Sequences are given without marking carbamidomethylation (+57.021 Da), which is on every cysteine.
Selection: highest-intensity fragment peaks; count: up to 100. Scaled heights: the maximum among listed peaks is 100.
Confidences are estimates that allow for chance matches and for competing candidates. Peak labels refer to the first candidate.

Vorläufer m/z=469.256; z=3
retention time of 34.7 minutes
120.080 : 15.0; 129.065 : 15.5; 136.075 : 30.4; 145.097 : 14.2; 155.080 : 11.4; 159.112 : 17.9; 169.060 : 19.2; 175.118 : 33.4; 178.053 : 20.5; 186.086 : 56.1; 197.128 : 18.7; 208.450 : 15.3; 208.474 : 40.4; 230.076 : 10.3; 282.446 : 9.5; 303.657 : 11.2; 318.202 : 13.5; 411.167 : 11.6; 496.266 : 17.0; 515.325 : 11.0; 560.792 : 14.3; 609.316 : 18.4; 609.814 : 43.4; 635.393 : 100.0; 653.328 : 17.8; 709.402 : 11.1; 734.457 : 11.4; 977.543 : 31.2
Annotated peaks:
mz,ion
175.12,y1
635.39,y5
318.20,y5++
734.46,y6
977.54,y9
186.09,b2
169.06,b2-NH3
129.07,int AG
197.13,int VP
Peptide candidates:
1) GQATAGGEVPHLLR (confidence 0.90)
PTMs: none; Formula: C60H100N20O19; Monoisotopic mass: 1404.7474 Da; Explained intensity: 47%; Bonds covered: 5 of 13; Precursor neutral mass: 1404.746 Da

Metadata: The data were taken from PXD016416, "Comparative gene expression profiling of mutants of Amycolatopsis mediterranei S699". The sample was taken from Amycolatopsis mediterranei S699. Sample details: material: cells. Cleavage enzyme: trypsin. Recorded on Q Exactive.